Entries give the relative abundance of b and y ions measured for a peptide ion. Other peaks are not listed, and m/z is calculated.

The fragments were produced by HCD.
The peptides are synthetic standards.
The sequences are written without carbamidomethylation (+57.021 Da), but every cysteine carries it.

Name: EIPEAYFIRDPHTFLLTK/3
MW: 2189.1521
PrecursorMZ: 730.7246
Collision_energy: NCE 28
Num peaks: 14
147.113 6 y1+
243.134 10 b2+
248.160 5 y2+
430.255 3 y7++
478.782 61 y8++
722.445 9 y6+
744.422 8 y12++
825.954 9 y13++
861.472 21 y14++
925.994 11 y15++
956.556 9 y8+
963.482 6 b8+
974.520 100 y16++
1234.610 6 b10+

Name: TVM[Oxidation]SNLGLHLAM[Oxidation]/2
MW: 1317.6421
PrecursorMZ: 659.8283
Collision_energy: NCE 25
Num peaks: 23
166.053 28 y1+
201.123 44 b2+
237.090 15 y2+
348.159 23 b3+
350.174 5 y3+
435.191 5 b4+
485.245 3 b9++
487.233 20 y4+
541.787 3 b10++
549.234 4 b5+
559.770 100 y10++
577.305 10 b11++
600.317 10 y5+
609.305 11 y11++
657.339 59 y6+
662.318 14 b6+
770.423 25 y7+
884.466 14 y8+
969.482 4 b9+
971.498 50 y9+
1082.566 7 b10+
1118.533 66 y10+
1153.603 13 b11+

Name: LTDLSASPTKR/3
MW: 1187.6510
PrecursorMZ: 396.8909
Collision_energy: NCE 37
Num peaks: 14
175.119 85 y1+
215.139 8 b2+
251.161 15 y4++
294.677 12 y5++
303.214 7 y2+
330.166 8 b3+
373.711 7 y7++
404.262 15 y3+
501.314 61 y4+
588.346 47 y5+
659.383 52 y6+
746.416 100 y7+
859.500 16 y8+
974.527 4 y9+

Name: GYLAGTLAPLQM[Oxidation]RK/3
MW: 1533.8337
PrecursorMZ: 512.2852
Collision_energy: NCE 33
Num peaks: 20
147.113 16 y1+
221.092 54 b2+
303.214 2 y2+
334.176 26 b3+
346.200 2 y5++
394.726 43 y6++
405.213 3 b4+
430.245 27 y7++
450.249 5 y3+
486.787 12 y8++
537.310 4 y9++
565.821 36 y10++
578.308 8 y4+
601.340 47 y11++
657.882 17 y12++
691.392 5 y5+
788.445 100 y6+
859.482 31 y7+
972.566 7 y8+
1130.635 2 y10+

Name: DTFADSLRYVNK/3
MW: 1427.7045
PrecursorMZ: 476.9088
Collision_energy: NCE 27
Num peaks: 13
147.113 8 y1+
217.082 14 b2+
261.156 7 y2+
440.256 11 y7++
497.769 19 y8++
523.287 1 y4+
533.288 65 y9++
606.822 100 y10++
657.346 2 y11++
679.389 2 y5+
879.505 2 y7+
994.532 6 y8+
1065.569 2 y9+

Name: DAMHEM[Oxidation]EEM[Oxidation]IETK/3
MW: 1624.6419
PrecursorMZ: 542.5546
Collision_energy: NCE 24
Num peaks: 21
147.113 37 y1+
187.071 52 b2+
248.160 30 y2+
319.165 14 y5++
366.128 13 b6++
377.203 17 y3+
430.649 22 b7++
490.287 52 y4+
495.171 15 b8++
568.688 26 b9++
584.213 15 b5+
637.323 62 y5+
654.776 17 y10++
720.296 100 y11++
731.249 23 b6+
755.815 17 y12++
766.365 22 y6+
860.291 34 b7+
895.408 12 y7+
989.334 12 b8+
1171.486 13 y9+

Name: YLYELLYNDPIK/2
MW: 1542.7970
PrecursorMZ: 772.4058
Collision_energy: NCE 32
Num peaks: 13
147.113 26 y1+
277.155 100 b2+
357.250 91 y3+
440.218 11 b3+
472.277 26 y4+
569.261 15 b4+
586.320 35 y5+
682.345 11 b5+
749.383 89 y6+
862.467 91 y7+
975.551 85 y8+
1104.594 41 y9+
1267.657 81 y10+

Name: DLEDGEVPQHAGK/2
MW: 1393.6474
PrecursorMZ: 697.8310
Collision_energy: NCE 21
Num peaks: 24
147.113 2 y1+
204.134 10 y2+
229.118 22 b2+
275.171 10 y3+
358.161 12 b3+
412.230 8 y4+
461.741 4 y9++
473.188 13 b4+
519.254 11 y10++
530.209 6 b5+
540.289 1 y5+
583.775 34 y11++
637.342 100 y6+
640.318 12 y12++
659.252 28 b6+
736.410 22 y7+
758.320 35 b7+
865.453 4 y8+
922.474 15 y9+
983.432 2 b9+
1037.501 13 y10+
1120.491 4 b10+
1166.544 5 y11+
1191.528 6 b11+